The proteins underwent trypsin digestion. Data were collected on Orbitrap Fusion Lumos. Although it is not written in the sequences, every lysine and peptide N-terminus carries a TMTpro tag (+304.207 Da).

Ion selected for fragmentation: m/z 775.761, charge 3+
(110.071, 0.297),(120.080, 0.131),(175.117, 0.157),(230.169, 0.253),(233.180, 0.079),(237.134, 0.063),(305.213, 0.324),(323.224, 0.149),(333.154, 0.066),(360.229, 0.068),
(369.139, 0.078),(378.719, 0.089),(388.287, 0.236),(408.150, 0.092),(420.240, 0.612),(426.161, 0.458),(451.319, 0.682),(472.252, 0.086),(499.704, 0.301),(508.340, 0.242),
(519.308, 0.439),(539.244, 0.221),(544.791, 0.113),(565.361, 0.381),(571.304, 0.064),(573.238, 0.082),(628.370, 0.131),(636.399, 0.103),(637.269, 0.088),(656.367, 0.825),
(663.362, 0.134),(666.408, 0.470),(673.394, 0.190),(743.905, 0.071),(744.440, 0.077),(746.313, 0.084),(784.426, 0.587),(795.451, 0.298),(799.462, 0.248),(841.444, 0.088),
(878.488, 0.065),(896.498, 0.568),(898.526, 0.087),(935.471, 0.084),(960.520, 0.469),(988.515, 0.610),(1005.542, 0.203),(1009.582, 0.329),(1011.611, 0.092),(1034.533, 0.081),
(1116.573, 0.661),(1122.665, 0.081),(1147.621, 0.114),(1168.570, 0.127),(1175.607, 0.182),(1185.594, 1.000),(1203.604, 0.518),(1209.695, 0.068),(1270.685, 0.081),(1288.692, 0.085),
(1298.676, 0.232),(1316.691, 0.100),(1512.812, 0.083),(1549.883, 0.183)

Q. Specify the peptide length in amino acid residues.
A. 15 residues long.

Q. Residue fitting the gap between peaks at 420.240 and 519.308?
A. Gap of 99.068 observed, consistent with residue mass 99.068 for valine (V).

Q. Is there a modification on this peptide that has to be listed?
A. None.

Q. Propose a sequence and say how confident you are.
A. {"DVHQGFQSLLTETNK": "99%"}

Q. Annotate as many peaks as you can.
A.
ion	m/z
y1	451.319
y2	565.361
y3	666.408
y4	795.451
y5	896.498
y6	1009.582
y7	1122.665
y8	1209.695
b1	420.240
b2	519.308
b3	656.367
b4	784.426
b5	841.444
b6	988.515
b7	1116.573
b8	1203.604
b9	1316.691
y5-H2O	878.488
b8-H2O	1185.594
b9-H2O	1298.676
b11-H2O	1512.812
a3	628.370
a6	960.520
a8	1175.607
a9	1288.692
VH internal	237.134
QGF internal	333.154
imm(H)	110.071
imm(F)	120.080
tag ion	305.213

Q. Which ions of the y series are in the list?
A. y1, y2, y3, y4, y5, y6, y7 and y8.

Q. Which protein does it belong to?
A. NK13 (Serpinb6b, O08804), residues 69 to 83.

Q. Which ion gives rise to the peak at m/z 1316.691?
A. The ion b9 accounts for m/z 1316.691: the first 9 residues (DVHQGFQSL), charge 1+.